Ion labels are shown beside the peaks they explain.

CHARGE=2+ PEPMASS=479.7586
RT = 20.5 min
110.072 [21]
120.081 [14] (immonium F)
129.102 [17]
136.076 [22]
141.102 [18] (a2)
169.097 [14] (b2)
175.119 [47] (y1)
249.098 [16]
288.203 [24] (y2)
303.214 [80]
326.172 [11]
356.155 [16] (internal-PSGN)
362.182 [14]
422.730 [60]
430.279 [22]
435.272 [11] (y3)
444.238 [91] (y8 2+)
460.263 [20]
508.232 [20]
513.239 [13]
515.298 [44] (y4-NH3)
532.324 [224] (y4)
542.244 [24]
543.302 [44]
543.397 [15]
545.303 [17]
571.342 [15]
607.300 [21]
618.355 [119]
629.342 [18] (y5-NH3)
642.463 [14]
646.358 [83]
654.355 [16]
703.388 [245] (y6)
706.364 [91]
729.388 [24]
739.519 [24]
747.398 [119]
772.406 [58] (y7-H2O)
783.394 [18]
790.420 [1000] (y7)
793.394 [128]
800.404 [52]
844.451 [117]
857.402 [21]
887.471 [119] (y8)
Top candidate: APSGNPFLR (very high)
Mods: none; Chemical formula: C43H67N13O12; Calculated monoisotopic mass: 957.5032 Da; Precursor mass error: -0.6 ppm; Explained intensity: 60%; Order not shown by the fragments: G4-N5

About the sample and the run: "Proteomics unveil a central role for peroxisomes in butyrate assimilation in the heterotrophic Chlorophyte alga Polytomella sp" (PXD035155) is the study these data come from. This sample is of Polytomella sp. SAG 198.80 origin. Sample conditions: strain: SAG 198.80; material: cells; medium: HBP medium with butyrate (1 gC/L); time: exponential growth phase. Enzyme used for proteolysis: trypsin. Instrument for these spectra: Q Exactive HF.